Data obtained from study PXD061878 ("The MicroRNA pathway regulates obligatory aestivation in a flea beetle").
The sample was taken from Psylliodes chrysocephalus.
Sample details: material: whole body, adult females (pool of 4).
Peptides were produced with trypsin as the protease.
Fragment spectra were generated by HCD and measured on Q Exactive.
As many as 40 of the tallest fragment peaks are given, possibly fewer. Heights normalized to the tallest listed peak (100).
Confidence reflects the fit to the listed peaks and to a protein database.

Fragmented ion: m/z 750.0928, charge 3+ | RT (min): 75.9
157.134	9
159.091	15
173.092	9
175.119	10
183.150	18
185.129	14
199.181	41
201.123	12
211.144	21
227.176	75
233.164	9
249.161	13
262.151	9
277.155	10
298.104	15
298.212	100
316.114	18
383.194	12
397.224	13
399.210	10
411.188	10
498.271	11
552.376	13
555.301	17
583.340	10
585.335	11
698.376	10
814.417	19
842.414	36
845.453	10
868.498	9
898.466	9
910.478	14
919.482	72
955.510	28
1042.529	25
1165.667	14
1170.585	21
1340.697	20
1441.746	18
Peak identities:
- 175.119: y1
- 262.151: y2
- 399.210: y3
- 555.301: y5
- 842.414: y8
- 1042.529: y10
- 1170.585: y11
- 1340.697: y13
- 1441.746: y14
- 814.417: y15²⁺
- 919.482: y17²⁺
- 227.176: b2
- 298.212: b3
- 910.478: y17-H2O²⁺
- 199.181: a2
- 157.134: int. LA-CO
- 183.150: int. LP-CO
- 185.129: int. LA
- 201.123: int. SL
- 211.144: int. LP
- 397.224: int. PLW
- 498.271: int. PLWT
- 159.091: immonium W
Suggested sequence: ILALPLWTGLQSLGTEGVHSR - 0.90
Modified residues: none; Calculated monoisotopic mass: 2247.2376 Da; Explained intensity: 74%; Bonds covered: 13 of 20; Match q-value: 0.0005; Protein: Pyridoxal-dependent decarboxylase domain-containing protein 1 (PSYICH_LOCUS11865, A0A9P0D9H1); Organism: Psylliodes chrysocephalus; Measured neutral mass: 2247.257 Da; Order not fixed by the main ion series: P5-L6, G9-L10, S12-L13, G14-E16, G17-V18